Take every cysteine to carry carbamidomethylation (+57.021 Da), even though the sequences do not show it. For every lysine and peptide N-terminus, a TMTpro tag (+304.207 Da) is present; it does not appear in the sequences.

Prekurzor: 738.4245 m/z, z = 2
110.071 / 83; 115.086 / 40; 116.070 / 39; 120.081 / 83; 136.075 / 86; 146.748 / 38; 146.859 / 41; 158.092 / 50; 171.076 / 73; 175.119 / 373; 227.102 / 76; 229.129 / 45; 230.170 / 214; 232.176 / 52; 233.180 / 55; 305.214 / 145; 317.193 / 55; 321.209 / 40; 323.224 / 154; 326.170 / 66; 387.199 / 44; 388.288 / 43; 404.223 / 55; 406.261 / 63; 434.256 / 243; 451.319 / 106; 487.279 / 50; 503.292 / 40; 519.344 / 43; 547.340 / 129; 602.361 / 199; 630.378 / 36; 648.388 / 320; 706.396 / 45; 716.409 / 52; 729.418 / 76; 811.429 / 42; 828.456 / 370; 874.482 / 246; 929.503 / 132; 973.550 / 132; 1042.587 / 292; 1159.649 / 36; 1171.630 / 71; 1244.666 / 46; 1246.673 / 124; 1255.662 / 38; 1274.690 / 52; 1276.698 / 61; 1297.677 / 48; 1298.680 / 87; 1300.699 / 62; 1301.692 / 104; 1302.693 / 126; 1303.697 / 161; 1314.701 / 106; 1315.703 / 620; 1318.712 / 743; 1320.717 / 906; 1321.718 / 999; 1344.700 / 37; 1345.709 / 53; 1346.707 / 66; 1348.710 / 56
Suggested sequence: ELTPQ[Deamidated]VVSAAR [high, 98%]
Modified residues: deamidation on Q5; Chemical formula: C58[13C]7H111N15[15N]2O21; Calculated monoisotopic mass: 1474.8316 Da; Bond coverage: 8 of 10; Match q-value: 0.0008; Species: Homo sapiens; Residues the ladder does not order: P4-Q5
Marked peaks: 158.092 -> y1-17 | 175.119 -> y1 | 229.129 -> y2-17 | 305.214 -> whole tag | 317.193 -> y3 | 326.170 -> internal-PQ[Deamidated]V | 387.199 -> y4-17 | 404.223 -> y4 | 406.261 -> a1 | 434.256 -> b1 | 503.292 -> y5 | 519.344 -> a2 | 547.340 -> b2 | 602.361 -> y6 | 630.378 -> b3-18 | 648.388 -> b3 | 729.418 -> precursor-18^2 | 811.429 -> y8-17 | 828.456 -> y8 | 874.482 -> b5 | 929.503 -> y9 | 973.550 -> b6 | 1042.587 -> y10 | 1159.649 -> b8

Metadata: The sample was sourced from Homo sapiens. The digest was prepared with trypsin. Acquired on Orbitrap Exploris 480 with HCD.